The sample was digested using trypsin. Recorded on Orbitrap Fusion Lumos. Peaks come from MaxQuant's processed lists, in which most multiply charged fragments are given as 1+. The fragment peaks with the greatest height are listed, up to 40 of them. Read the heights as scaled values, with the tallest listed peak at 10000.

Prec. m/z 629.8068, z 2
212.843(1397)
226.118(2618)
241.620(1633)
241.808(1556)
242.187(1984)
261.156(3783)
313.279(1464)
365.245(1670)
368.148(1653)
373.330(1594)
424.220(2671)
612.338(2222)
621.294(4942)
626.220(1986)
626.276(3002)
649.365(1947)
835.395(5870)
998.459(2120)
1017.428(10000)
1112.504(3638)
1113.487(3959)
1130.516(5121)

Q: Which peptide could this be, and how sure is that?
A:
1. KLNNYSDYNK - firm

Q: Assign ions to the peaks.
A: 242.187 -> b2, 261.156 -> y2, 424.220 -> y3, 621.294 -> parent-NH3^2, 626.276 -> y5, 835.395 -> b7, 998.459 -> b8, 1017.428 -> y8, 1112.504 -> b9, 1113.487 -> y9-NH3, 1130.516 -> y9

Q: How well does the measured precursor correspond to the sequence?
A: Calculated m/z 629.8068 implies an error of +0.1 ppm.